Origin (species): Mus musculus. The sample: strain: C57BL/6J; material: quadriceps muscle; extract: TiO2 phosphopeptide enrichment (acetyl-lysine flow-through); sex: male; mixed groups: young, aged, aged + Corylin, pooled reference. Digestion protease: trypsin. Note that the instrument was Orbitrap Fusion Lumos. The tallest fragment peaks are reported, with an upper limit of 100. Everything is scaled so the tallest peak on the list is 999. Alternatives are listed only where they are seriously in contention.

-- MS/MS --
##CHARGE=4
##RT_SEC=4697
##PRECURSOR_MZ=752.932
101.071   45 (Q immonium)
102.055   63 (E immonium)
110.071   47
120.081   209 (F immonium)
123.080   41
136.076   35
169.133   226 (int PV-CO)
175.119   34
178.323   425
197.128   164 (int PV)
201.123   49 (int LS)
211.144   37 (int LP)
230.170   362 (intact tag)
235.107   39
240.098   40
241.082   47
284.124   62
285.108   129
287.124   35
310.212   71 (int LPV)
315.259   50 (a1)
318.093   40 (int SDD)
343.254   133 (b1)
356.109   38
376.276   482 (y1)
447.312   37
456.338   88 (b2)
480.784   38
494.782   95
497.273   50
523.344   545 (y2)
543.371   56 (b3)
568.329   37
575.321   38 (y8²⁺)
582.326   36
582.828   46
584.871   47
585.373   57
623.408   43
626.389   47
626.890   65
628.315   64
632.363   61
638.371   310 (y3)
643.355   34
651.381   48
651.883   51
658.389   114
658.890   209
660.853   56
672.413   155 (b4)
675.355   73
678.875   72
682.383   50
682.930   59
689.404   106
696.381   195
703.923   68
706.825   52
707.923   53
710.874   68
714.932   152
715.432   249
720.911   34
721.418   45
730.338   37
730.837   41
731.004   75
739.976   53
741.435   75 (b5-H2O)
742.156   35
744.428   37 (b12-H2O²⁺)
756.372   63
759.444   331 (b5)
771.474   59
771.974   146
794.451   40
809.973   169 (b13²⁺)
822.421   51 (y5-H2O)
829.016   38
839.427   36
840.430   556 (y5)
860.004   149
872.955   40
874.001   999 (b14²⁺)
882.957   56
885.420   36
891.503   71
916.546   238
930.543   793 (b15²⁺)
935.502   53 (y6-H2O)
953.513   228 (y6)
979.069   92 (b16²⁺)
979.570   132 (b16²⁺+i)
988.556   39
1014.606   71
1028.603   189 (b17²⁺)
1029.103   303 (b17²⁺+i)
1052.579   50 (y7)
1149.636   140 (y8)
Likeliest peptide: (tmt)-ILSESPPPARLDIQLPVISDDFK(tmt)
Chance of being right: 0.99
Modified residues: a TMT 6/10/11-plex tag on the N-terminus and a TMT 6/10/11-plex tag on K23
Bond coverage: 14 of 22
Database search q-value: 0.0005
Source protein: Tripartite motif-containing protein 72 (Trim72, Q1XH17)
Location: 251-273
Stretches of unproven order: P6-I13, S19-D20